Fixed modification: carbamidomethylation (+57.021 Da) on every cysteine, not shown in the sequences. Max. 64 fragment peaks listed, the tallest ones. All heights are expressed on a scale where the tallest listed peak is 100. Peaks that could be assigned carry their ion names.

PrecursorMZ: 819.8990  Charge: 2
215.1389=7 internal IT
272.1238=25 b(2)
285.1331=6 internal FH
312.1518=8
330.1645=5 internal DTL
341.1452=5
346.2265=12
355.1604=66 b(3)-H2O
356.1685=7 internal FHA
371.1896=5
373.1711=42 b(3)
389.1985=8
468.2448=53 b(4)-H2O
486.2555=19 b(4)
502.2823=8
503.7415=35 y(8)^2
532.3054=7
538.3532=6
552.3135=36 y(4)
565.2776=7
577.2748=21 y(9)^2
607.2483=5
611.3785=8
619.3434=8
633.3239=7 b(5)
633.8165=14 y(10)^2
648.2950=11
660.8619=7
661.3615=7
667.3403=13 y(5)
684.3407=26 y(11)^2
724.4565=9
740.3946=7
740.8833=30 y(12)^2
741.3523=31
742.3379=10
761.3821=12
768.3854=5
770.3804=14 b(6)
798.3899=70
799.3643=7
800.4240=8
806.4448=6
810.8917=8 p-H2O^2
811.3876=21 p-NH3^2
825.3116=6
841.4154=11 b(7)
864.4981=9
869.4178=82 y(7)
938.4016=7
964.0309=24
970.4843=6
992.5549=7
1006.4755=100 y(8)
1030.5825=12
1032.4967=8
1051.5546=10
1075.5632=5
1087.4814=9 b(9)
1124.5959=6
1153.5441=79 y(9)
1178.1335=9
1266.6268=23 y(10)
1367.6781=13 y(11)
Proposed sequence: [+43.0058]-DITLFHAMDTLYR - firm
PTMs: carbamylation on the N-terminus
Formula: C73H111N19O22S
Intensity explained: 67%
Bonds covered: 9 of 12
Source protein: Metastasis-associated protein MTA3 (MTA3, Q9BTC8)
Residues: 231-243
Organism: Homo sapiens
Neutral mass: 1637.783 Da
Residues whose order the peaks leave open: T10-R13

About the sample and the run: Species: Homo sapiens. Conditions of this sample: strain: BT-474; material: cultured breast cancer cells; extract: full proteome, hydrophilic strong anion exchange fractionation; fraction: 18. Enzyme: trypsin. Fragmentation technique: HCD.